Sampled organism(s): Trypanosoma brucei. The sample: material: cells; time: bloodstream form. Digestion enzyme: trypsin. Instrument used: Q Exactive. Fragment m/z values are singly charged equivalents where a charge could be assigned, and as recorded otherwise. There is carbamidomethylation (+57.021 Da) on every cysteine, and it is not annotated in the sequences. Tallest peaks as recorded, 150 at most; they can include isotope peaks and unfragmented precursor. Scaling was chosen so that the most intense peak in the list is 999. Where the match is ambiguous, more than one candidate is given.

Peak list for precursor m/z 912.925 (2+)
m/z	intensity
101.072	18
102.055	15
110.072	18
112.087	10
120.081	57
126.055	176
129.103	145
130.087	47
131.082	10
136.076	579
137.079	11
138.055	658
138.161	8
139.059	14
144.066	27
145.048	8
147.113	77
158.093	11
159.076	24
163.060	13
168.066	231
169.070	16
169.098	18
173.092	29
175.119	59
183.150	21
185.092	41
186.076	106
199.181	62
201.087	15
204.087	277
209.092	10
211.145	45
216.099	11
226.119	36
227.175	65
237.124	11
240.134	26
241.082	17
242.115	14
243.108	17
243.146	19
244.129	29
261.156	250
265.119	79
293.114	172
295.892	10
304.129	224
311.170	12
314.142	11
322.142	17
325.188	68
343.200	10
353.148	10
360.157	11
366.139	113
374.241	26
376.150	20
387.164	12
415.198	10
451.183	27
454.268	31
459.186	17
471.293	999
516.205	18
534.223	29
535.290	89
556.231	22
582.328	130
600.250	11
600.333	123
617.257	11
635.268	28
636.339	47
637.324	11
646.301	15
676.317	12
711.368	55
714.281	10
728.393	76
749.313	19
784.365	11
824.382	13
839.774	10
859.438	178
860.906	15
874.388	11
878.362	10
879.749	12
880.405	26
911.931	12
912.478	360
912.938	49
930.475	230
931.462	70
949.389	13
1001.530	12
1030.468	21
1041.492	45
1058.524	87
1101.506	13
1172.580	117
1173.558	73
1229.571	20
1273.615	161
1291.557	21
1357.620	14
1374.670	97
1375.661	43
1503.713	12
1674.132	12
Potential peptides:
  GTYETTNQAMQEPLNK	secure, 99%
Mods: none | Share of listed intensity explained: 57% | Species: Trypanosoma brucei | Order not shown by the fragments: G1-T2
Fragment annotation: 147.113 y1 | 261.156 y2 | 374.241 y3 | 471.293 y4 | 600.333 y5 | 728.393 y6 | 859.438 y7 | 930.475 y8 | 1058.524 y9 | 1172.580 y10 | 1273.615 y11 | 637.324 y11^2 | 1374.670 y12 | 1503.713 y13 | 159.076 b2 | 322.142 b3 | 451.183 b4 | 129.103 y1-18 | 130.087 y1-17 | 243.146 y2-18 | 244.129 y2-17 | 454.268 y4-17 | 582.328 y5-18 | 711.368 y6-17 | 1041.492 y9-17 | 304.129 b3-18 | 534.223 b5-18 | 635.268 b6-18 | 749.313 b7-18 | 878.362 b8-17 | 949.389 b9-17 | 131.082 a2 | 183.150 int PL-28 | 211.145 int PL | 216.099 int TN | 237.124 int TY-28 | 243.108 int NQ | 265.119 int TY | 293.114 int YE | 325.188 int PLN | 101.072 Q immonium | 102.055 E immonium | 136.076 Y immonium | 137.079 Y immonium+i